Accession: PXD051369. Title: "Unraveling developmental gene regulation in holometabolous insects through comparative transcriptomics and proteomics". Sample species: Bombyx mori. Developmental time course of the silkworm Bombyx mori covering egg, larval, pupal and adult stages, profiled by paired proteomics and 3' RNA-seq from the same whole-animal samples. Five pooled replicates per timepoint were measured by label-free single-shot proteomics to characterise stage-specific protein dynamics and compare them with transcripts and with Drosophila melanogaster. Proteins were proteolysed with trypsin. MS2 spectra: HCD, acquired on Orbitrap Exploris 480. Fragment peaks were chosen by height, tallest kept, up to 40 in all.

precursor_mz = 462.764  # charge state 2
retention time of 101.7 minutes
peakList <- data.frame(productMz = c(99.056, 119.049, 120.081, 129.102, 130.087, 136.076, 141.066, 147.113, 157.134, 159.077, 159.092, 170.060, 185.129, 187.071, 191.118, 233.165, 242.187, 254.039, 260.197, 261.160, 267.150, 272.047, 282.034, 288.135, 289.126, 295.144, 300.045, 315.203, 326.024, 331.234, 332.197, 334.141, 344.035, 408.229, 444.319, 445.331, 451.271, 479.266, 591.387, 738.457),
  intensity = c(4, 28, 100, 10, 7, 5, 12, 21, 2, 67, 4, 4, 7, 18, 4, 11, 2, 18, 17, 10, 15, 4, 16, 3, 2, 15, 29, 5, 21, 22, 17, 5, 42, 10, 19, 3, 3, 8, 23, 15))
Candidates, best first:
- DAFFIALK, 99%
Matched intensity: 67% | Bonds covered: 6 of 7 | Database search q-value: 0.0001
Matched peaks: y1 = 147.113, y2 = 260.197, y3 = 331.234, y4 = 444.319, y5 = 591.387, y6 = 738.457, b2 = 187.071, b3 = 334.141, y1-H2O = 129.102, y1-NH3 = 130.087, y2-H2O = 242.187, a2 = 159.077, int IA-CO = 157.134, int IA = 185.129, int FI-CO = 233.165, int FI = 261.160, int FF-CO = 267.150, int FF = 295.144, int FIA = 332.197, int FFI = 408.229, int AFFI = 479.266, imm. F = 120.081